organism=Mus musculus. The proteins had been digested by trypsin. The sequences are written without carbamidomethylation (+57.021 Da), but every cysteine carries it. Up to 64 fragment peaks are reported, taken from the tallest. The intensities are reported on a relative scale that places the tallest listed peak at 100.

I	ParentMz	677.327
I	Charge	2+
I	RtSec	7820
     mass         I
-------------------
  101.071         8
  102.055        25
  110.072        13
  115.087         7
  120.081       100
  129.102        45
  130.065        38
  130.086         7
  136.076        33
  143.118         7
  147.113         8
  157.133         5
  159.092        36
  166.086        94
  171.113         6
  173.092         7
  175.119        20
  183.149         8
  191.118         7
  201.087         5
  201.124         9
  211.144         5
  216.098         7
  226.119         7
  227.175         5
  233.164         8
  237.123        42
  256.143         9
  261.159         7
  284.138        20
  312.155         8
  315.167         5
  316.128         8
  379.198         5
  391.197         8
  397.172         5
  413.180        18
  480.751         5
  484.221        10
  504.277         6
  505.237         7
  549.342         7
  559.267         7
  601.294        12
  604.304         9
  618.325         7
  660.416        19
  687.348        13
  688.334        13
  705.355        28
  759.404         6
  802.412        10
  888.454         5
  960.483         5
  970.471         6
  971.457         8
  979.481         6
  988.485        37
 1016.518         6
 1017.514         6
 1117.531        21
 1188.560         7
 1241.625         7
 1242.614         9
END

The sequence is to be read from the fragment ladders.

With m/z 677.327 and charge 2+, the precursor has a neutral mass of 1352.639 Da.

b ions, from the N-terminus, starting at a proton (1.007):
b? 391.197: +390.190 = a gap, not read here
b? 504.277: +113.080 = L/I
b? 618.325: +114.048 = N
b? 705.355: +87.030 = S
b? 802.412: +97.057 = P
b? 988.485: +186.073 = W
b? 1117.531: +129.046 = E
b? 1188.560: +71.029 = A
The whole peptide (MH+ - H2O) lies 147.08 above the last b ion, matching F

These singly charged ions give only part of the sequence: <gap 390.190>LNSPWEAF. L is written for L/I.

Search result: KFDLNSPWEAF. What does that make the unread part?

390.190 = KFD (calculated 390.190)
The peptide's calculated mass is 1352.640 Da.

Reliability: near certain, 99%
Ion assignments: imm(E) (102.06); imm(F) (120.08); imm(W) (159.09); y1 (166.09); int. EA-28 (173.09); int. EA (201.09); y2 (237.12); int. PW-28 (256.14); int. PW (284.14); int. LNS (315.17); int. WE (316.13); b3 (391.20); int. PWE (413.18); int. PWEA (484.22); b4 (504.28); b9^2+ (559.27); b5-17 (601.29); b5 (618.33); b6-18 (687.35); b6-17 (688.33); b6 (705.36); b7 (802.41); b8-18 (970.47); b8-17 (971.46); b8 (988.49); b9 (1117.53); b10 (1188.56)